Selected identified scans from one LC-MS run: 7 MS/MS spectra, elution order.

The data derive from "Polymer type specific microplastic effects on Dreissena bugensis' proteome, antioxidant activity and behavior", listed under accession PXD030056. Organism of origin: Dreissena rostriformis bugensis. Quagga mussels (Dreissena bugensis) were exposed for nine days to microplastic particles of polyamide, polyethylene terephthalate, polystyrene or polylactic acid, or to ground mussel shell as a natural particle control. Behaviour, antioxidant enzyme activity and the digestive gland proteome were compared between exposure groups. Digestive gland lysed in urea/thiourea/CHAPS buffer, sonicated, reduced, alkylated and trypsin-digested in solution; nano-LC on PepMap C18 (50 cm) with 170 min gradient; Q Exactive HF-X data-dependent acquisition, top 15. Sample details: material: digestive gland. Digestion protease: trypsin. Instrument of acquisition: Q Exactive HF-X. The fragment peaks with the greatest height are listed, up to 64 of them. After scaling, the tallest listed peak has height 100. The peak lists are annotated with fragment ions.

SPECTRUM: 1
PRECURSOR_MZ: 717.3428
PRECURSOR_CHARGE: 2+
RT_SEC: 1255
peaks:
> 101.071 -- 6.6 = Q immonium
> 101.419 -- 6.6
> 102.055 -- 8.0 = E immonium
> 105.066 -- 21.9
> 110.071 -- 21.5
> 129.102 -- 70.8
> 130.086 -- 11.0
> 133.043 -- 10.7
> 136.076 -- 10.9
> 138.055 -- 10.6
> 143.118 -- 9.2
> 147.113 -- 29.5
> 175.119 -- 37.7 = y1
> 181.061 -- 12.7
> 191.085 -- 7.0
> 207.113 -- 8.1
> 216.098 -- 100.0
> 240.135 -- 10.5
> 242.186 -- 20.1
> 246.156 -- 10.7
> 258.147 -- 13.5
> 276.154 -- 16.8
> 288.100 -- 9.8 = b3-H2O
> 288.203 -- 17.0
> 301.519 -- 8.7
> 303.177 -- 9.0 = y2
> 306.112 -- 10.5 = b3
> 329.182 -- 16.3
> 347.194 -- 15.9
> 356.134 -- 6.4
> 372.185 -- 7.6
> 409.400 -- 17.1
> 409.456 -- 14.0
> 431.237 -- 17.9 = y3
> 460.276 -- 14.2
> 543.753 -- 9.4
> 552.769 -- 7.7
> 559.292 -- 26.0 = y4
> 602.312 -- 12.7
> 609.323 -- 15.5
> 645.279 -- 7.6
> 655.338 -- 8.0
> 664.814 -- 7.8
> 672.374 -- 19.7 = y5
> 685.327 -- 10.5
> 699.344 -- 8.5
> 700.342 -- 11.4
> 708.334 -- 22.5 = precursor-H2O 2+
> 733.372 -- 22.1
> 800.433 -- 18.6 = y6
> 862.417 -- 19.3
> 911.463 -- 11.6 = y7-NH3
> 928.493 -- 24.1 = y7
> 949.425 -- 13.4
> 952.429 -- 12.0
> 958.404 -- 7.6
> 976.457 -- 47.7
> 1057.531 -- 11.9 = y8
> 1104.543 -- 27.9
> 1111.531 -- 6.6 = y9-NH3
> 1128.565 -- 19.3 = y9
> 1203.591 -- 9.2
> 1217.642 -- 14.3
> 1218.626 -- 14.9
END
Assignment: ASM(ox)AEQQLQQQR - 99%
Calculated monoisotopic mass: 1432.6729 Da | Error: -1.3 ppm | Cleavages seen: 9 of 11 | Observed mass: 1432.671 Da

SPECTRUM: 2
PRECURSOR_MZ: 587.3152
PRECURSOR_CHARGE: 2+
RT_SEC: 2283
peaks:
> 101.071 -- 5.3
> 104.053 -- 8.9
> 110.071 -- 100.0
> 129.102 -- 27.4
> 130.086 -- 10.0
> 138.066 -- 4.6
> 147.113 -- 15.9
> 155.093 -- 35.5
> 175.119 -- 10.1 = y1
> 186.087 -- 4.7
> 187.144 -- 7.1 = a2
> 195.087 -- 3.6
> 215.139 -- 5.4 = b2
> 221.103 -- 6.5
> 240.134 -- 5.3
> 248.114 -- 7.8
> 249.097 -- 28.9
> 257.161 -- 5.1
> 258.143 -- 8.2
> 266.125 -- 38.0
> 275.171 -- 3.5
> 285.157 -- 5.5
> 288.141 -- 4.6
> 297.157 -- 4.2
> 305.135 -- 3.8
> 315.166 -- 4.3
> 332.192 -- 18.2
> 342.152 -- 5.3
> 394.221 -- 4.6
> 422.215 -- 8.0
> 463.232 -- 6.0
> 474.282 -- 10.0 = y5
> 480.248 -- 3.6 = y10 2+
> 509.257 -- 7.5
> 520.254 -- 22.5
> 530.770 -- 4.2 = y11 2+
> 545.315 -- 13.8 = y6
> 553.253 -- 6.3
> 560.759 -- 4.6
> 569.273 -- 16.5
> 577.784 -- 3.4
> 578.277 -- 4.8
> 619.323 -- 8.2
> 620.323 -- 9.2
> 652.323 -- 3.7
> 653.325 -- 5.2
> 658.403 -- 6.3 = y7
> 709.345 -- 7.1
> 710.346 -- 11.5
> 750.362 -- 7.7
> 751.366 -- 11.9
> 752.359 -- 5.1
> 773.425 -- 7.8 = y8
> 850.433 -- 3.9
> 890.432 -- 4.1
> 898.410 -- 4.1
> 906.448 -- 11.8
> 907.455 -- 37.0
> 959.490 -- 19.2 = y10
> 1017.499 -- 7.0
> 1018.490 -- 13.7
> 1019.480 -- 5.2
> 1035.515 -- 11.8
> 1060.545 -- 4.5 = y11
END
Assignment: LTGEDLAGGGKR - 90%
Calculated monoisotopic mass: 1172.6149 Da | Error: +0.8 ppm | Cleavages seen: 7 of 11 | Observed mass: 1172.616 Da

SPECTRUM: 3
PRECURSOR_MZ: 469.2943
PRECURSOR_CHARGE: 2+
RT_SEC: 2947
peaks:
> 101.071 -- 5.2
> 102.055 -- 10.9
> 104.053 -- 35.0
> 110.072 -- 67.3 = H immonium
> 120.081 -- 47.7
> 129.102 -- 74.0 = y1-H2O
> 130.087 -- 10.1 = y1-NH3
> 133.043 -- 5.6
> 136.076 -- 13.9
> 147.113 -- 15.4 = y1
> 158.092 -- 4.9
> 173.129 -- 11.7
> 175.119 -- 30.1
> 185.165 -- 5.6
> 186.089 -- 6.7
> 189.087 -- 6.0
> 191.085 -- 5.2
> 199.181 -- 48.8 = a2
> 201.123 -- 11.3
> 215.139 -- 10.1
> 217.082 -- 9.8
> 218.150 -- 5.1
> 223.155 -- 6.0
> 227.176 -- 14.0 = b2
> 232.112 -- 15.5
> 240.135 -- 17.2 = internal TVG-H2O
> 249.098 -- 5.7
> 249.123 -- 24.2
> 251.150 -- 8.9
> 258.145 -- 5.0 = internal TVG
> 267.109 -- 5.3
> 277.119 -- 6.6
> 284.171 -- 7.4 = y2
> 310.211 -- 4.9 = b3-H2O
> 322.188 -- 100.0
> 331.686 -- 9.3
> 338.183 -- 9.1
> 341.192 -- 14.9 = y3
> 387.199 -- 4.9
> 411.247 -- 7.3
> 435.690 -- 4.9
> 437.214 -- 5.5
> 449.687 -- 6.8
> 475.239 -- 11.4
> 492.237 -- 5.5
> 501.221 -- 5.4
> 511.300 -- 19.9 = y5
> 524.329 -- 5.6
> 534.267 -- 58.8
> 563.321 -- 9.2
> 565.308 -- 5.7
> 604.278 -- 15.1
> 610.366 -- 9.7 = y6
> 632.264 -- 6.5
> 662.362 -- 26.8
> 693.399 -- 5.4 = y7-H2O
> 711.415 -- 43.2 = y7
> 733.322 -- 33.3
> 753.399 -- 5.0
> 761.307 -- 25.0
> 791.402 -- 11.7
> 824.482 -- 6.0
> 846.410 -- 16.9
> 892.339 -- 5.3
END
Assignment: IITVGIGHK - 99%
Calculated monoisotopic mass: 936.5757 Da | Error: -1.7 ppm | Cleavages seen: 6 of 8 | Observed mass: 936.574 Da

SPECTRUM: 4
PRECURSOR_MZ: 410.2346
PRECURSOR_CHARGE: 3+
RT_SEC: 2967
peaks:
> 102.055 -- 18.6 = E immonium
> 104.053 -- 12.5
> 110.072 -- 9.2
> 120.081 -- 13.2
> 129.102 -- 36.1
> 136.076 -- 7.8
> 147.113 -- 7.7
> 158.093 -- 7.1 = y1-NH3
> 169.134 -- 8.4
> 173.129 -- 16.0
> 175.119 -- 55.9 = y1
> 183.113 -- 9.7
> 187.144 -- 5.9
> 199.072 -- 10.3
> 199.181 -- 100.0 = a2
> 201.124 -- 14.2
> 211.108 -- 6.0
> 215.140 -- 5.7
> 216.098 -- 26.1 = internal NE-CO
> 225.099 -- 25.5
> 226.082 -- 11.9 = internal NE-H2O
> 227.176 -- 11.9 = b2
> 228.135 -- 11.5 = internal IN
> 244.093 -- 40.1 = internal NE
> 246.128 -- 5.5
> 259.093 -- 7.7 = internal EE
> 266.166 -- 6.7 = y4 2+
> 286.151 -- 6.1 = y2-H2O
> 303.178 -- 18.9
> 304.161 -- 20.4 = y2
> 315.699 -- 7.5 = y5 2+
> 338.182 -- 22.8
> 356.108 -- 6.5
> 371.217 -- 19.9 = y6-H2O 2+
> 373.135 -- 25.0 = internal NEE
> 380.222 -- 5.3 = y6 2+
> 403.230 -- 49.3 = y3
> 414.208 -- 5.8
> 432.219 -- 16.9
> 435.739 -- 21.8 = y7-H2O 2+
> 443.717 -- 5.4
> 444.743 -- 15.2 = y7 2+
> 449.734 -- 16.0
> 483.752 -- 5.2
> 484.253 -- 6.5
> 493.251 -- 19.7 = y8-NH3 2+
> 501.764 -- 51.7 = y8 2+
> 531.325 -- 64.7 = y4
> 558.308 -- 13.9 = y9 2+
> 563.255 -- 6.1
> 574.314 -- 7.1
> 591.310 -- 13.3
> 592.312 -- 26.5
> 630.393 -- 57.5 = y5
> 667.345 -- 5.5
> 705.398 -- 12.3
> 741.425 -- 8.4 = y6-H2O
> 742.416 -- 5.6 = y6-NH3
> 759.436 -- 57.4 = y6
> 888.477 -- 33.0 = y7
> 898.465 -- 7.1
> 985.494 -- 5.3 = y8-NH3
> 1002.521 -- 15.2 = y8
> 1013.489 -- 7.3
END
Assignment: LINEEVKVER - 99%
Calculated monoisotopic mass: 1227.6823 Da | Error: -0.3 ppm | Cleavages seen: 9 of 9 | Observed mass: 1227.682 Da

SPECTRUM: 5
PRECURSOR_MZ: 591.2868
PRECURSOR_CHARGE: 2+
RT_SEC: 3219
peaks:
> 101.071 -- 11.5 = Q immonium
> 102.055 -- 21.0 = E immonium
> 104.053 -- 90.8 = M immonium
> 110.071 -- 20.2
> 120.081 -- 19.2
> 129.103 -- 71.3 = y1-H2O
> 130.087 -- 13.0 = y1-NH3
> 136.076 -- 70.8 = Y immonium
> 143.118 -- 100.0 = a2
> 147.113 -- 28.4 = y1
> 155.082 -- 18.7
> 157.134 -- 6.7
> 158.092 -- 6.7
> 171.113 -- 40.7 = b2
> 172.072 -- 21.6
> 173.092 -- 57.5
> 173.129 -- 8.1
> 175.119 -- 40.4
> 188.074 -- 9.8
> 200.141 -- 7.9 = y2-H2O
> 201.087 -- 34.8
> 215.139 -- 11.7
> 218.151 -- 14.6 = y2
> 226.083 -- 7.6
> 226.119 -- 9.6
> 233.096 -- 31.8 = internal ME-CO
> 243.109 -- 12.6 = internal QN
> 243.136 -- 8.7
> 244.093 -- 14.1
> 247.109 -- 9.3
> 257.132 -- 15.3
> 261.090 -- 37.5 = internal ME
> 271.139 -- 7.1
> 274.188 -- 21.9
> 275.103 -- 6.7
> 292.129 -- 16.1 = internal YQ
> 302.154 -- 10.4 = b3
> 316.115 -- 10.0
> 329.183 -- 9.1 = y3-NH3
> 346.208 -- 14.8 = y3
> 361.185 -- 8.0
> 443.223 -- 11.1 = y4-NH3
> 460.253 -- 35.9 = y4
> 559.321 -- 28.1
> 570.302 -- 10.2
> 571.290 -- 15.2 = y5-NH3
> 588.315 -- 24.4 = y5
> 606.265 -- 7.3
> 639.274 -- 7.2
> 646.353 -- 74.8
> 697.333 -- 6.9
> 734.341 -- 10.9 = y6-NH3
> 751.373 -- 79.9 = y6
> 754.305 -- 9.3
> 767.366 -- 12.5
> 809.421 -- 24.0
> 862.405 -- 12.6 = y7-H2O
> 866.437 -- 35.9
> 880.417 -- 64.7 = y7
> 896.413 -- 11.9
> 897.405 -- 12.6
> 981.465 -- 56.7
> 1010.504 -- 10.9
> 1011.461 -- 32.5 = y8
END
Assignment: GLMEYQNQAK - 99%
Calculated monoisotopic mass: 1180.5547 Da | Error: +3.7 ppm | Cleavages seen: 8 of 9 | Observed mass: 1180.559 Da

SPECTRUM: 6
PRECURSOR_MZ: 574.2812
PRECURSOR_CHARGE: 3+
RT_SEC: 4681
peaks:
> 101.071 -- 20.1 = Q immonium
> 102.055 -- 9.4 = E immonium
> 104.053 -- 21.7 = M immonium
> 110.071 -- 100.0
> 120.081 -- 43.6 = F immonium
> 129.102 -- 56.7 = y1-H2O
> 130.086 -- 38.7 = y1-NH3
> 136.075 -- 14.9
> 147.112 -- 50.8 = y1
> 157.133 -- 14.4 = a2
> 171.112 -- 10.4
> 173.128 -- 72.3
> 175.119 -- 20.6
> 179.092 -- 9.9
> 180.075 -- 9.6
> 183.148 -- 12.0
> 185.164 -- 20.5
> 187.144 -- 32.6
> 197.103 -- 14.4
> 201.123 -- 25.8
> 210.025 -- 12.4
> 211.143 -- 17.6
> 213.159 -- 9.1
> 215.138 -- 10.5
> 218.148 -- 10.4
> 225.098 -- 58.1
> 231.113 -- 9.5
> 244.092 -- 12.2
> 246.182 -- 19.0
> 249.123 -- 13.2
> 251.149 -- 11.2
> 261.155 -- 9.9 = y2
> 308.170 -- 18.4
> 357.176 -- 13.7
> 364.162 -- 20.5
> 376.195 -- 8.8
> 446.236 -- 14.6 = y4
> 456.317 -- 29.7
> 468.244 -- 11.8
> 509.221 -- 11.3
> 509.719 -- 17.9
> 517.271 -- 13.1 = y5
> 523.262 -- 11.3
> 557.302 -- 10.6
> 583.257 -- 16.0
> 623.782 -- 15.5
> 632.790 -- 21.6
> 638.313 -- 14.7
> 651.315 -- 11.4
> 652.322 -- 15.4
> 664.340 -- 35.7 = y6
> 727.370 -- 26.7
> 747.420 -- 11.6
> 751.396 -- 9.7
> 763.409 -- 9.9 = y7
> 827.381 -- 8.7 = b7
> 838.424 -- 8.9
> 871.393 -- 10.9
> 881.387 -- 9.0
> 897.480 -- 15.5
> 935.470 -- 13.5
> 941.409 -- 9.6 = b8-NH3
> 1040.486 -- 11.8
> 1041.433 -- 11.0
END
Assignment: ALQEEQQMVFAANNK - 99%
Calculated monoisotopic mass: 1719.8250 Da | Error: -1.9 ppm | Cleavages seen: 7 of 14 | Observed mass: 1719.822 Da

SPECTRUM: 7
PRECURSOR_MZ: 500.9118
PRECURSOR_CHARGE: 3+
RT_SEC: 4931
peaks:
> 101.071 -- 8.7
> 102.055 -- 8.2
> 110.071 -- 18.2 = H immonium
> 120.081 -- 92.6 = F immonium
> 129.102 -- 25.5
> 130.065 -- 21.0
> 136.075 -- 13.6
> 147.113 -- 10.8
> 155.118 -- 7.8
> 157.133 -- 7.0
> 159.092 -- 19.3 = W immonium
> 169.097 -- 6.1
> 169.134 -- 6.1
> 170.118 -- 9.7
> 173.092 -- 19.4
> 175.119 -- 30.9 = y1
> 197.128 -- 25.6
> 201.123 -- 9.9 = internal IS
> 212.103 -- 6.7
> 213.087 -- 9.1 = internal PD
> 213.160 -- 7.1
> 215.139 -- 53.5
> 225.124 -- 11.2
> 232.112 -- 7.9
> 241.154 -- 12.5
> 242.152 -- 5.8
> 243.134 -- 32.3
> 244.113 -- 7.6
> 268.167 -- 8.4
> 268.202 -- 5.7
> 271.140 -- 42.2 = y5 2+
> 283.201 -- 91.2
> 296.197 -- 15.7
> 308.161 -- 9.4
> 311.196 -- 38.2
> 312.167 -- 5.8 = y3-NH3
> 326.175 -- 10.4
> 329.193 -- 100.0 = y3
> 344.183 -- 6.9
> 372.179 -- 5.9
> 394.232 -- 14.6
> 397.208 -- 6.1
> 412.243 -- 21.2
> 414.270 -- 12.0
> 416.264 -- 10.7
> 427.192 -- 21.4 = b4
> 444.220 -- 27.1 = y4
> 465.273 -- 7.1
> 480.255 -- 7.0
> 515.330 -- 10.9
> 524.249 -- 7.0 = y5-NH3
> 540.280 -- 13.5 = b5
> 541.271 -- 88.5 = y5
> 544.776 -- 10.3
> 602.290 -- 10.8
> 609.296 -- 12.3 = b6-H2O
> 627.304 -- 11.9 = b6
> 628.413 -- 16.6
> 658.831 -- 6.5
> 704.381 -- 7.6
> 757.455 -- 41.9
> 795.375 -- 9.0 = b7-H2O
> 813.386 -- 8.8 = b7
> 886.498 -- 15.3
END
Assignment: TSTHISWFPDGPR - 99%
Calculated monoisotopic mass: 1499.7157 Da | Error: -1.4 ppm | Cleavages seen: 8 of 12 | Observed mass: 1499.714 Da